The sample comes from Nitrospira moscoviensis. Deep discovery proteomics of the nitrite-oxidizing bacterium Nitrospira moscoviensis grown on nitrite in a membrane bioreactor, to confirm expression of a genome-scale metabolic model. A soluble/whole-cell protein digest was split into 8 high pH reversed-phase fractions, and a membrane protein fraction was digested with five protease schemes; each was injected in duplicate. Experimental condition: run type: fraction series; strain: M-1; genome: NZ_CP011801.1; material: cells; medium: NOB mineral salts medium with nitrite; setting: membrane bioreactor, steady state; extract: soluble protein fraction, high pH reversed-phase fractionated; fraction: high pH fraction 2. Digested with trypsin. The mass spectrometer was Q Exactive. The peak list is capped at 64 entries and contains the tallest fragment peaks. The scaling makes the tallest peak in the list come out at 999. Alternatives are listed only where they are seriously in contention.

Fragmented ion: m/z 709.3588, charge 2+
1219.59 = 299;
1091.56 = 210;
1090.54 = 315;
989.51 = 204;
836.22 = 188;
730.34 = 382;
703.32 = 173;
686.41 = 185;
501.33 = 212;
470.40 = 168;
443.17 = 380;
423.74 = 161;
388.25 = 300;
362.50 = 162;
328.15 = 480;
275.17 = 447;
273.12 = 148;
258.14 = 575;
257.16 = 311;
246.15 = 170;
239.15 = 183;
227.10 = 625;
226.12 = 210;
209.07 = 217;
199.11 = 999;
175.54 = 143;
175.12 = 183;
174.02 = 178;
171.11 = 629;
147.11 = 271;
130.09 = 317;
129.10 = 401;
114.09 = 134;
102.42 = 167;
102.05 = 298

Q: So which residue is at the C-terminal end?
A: K, that is, lysine.

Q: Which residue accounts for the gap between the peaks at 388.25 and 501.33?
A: The residue mass of leucine or isoleucine (L/I) is 113.08, which matches the gap of 113.08.

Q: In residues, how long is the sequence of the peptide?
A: The peptide is 13 residues long.

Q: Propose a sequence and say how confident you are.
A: TPETDTSGQLIQK (confidence 99%)

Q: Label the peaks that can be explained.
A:
  102.05 Imm-E
  129.10 y1-H2O+
  130.09 y1-NH3+
  147.11 y1+
  171.11 a2+
  199.11 b2+
  227.10 internal-PE
  257.16 y2-H2O+
  258.14 y2-NH3+
  275.17 y2+
  328.15 b3+
  388.25 y3+
  443.17 internal-PETD
  501.33 y4+
  686.41 y6+
  989.51 y9+
  1219.59 y11+

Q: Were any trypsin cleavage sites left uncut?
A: None present.

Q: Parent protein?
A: Molybdenum cofactor biosynthesis protein B (moaB, A0A0K2GB33), residues 29 to 41.

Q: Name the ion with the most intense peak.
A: The peak at m/z 199.11 belongs to b2+, i.e. the first 2 residues (TP), charge 1+.